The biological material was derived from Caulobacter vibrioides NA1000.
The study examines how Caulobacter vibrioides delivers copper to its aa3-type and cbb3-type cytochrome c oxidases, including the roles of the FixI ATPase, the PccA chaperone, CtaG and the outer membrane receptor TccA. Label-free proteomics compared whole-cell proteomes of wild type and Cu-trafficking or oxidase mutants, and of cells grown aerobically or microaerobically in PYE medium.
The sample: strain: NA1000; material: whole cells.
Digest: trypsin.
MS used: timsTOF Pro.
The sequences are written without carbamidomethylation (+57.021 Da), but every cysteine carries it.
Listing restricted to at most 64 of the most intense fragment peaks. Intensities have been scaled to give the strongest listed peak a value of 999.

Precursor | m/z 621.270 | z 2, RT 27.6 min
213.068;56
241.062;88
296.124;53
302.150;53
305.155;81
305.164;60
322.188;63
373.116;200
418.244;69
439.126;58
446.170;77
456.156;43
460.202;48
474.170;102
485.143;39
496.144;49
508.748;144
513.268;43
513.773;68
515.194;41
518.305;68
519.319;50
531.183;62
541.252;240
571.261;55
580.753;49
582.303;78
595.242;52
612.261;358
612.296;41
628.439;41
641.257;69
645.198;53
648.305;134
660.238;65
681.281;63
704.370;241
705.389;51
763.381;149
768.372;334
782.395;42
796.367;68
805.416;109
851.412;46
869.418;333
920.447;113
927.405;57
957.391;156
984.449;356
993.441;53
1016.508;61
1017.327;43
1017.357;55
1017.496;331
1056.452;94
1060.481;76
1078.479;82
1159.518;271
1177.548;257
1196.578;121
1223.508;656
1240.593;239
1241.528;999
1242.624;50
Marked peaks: 322.188: y2, 582.303: y4, 768.372: y6, 869.418: y7, 984.449: y8, 541.252: y9^2, 373.116: b3, 474.170: b4, 531.183: b5, 660.238: b6, 305.164: y2-NH3, 418.244: y3-NH3, 518.305: y4-CH4SO, 704.370: y6-CH4SO, 805.416: y7-CH4SO, 851.412: y7-H2O, 920.447: y8-CH4SO, 1017.496: y9-CH4SO, 456.156: b4-H2O, 446.170: a4, 612.261: parent-H2O^2, 1241.528: parent
Proposed peptides: {"CPDTGEM[Oxidation]IFR": "confident, 99%"}
Elemental formula: C51H80N14O18S2; Share of listed intensity explained: 52%; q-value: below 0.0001; From protein: Acetyl-coenzyme A carboxylase carboxyl transferase subunit beta (accD, B8H660); Protein positions: 49-58; Measured neutral mass: 1240.525 Da